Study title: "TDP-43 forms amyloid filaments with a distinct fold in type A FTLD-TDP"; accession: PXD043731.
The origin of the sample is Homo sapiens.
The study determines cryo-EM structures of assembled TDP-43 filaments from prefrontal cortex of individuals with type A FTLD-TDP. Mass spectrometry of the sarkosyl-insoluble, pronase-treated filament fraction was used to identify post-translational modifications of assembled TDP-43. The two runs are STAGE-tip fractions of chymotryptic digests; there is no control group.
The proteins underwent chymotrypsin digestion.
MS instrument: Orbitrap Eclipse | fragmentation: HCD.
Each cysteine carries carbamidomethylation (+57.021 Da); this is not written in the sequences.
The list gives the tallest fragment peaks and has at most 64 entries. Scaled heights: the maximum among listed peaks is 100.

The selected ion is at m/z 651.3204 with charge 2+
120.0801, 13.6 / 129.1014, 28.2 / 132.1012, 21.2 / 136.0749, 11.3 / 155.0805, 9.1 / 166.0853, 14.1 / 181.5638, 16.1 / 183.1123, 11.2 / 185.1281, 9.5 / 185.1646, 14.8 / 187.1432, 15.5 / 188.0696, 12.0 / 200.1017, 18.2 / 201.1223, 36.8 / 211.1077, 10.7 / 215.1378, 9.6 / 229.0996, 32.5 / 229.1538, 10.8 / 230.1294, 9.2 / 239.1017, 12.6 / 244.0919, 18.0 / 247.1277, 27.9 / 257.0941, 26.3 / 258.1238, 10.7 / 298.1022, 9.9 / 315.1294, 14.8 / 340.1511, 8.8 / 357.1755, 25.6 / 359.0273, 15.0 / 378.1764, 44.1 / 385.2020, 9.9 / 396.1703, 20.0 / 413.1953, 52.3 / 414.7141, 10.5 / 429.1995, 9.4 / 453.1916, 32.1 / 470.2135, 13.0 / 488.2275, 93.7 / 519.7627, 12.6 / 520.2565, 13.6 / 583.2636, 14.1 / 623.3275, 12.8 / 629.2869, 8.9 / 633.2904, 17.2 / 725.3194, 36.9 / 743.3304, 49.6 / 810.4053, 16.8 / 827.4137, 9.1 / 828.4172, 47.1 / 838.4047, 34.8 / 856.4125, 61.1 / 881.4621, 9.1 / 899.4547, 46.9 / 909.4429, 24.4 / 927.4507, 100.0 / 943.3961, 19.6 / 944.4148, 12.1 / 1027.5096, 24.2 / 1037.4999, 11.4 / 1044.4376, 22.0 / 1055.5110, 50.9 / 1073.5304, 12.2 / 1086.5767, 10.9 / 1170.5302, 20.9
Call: EVERDNLAQDL
How sure: very strong, 99%
Other possibilities: none
Molecular formula: C53H88N16O22
Bond coverage: 6 of 10
Protein match: Glial fibrillary acidic protein (GFAP, P14136)
Neutral mass: 1300.626 Da
Peak assignments:
120.0801, 13.6 = none / 129.1014, 28.2 = none / 132.1012, 21.2 = y1 / 136.0749, 11.3 = none / 155.0805, 9.1 = none / 166.0853, 14.1 = none / 181.5638, 16.1 = none / 183.1123, 11.2 = none / 185.1281, 9.5 = none / 185.1646, 14.8 = none / 187.1432, 15.5 = none / 188.0696, 12.0 = none / 200.1017, 18.2 = none / 201.1223, 36.8 = a2 / 211.1077, 10.7 = b2-H2O / 215.1378, 9.6 = none / 229.0996, 32.5 = none / 229.1538, 10.8 = none / 230.1294, 9.2 = none / 239.1017, 12.6 = none / 244.0919, 18.0 = none / 247.1277, 27.9 = y2 / 257.0941, 26.3 = none / 258.1238, 10.7 = none / 298.1022, 9.9 = none / 315.1294, 14.8 = int(AQD) / 340.1511, 8.8 = b3-H2O / 357.1755, 25.6 = y3-H2O / 359.0273, 15.0 = none / 378.1764, 44.1 = none / 385.2020, 9.9 = none / 396.1703, 20.0 = none / 413.1953, 52.3 = none / 414.7141, 10.5 = none / 429.1995, 9.4 = y4-NH3 / 453.1916, 32.1 = none / 470.2135, 13.0 = none / 488.2275, 93.7 = none / 519.7627, 12.6 = none / 520.2565, 13.6 = none / 583.2636, 14.1 = none / 623.3275, 12.8 = none / 629.2869, 8.9 = b5 / 633.2904, 17.2 = none / 725.3194, 36.9 = b6-H2O / 743.3304, 49.6 = b6 / 810.4053, 16.8 = none / 827.4137, 9.1 = none / 828.4172, 47.1 = a7 / 838.4047, 34.8 = b7-H2O / 856.4125, 61.1 = b7 / 881.4621, 9.1 = none / 899.4547, 46.9 = a8 / 909.4429, 24.4 = b8-H2O / 927.4507, 100.0 = b8 / 943.3961, 19.6 = none / 944.4148, 12.1 = none / 1027.5096, 24.2 = a9 / 1037.4999, 11.4 = b9-H2O / 1044.4376, 22.0 = none / 1055.5110, 50.9 = b9 / 1073.5304, 12.2 = none / 1086.5767, 10.9 = none / 1170.5302, 20.9 = b10